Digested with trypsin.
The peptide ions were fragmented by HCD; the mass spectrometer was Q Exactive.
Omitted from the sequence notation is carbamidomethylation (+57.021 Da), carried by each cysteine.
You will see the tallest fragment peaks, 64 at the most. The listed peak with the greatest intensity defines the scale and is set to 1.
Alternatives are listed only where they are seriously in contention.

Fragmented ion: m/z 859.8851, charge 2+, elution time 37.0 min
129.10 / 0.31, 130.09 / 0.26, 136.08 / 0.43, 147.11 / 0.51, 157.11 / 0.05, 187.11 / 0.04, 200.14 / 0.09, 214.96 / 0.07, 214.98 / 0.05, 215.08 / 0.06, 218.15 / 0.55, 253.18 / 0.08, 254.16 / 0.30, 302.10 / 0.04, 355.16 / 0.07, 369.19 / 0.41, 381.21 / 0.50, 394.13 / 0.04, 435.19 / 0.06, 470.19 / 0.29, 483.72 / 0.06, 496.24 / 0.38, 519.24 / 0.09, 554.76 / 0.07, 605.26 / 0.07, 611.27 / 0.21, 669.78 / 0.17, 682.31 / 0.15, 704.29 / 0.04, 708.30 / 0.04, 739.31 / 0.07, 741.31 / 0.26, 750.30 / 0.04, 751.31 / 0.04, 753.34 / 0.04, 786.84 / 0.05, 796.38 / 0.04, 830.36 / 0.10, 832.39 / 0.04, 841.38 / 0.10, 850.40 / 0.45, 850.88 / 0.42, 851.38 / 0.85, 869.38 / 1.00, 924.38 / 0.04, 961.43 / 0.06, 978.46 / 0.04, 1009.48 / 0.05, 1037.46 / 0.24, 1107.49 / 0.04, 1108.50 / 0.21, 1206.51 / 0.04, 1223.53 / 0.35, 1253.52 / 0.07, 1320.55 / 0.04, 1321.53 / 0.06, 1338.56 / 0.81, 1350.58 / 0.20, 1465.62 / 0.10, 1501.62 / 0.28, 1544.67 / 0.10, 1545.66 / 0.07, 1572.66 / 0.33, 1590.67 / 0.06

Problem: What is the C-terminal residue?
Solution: That is lysine (K).

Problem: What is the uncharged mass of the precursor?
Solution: Neutral mass: 1717.756 Da; formula: (m/z − 1.00728) × 2.

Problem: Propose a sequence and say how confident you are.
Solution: RPDNEEQPAADDYAK
Confidence in the match: 0.99
Lower-ranked matches: none

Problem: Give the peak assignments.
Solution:
y1 147.11
y2 218.15
y3 381.21
y4 496.24
y5 611.27
y6 682.31
y7 753.34
y8 850.40
y9 978.46
y10 1107.49
y12 1350.58
y13 1465.62
b2 254.16
b3 369.19
b6 741.31
b7 869.38
b7^2 435.19
b8^2 483.72
b9 1037.46
b9^2 519.24
b10 1108.50
b10^2 554.76
b11 1223.53
b12 1338.56
b12^2 669.78
b13 1501.62
b13^2 751.31
b14 1572.66
b14^2 786.84
y1-H2O 129.10
y1-NH3 130.09
y2-H2O 200.14
y8-H2O 832.39
y9-NH3 961.43
b11-NH3 1206.51
b12-H2O 1320.55
b12-NH3 1321.53
a7 841.38
a14 1544.67
precursor-H2O^2 850.88
precursor-NH3^2 851.38
internal-ADD 302.10
internal-EQP 355.16
internal-DDY 394.13
internal-PAADD 470.19
immonium Y 136.08

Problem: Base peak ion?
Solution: The ion at m/z 869.38 is b7, corresponding to the first 7 residues (RPDNEEQ), charge 1+.

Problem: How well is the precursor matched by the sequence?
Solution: The error is +0.8 ppm, given a calculated m/z of 859.8845.

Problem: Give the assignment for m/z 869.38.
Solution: That's b7 at m/z 869.38, in other words the first 7 residues (RPDNEEQ), charge 1+.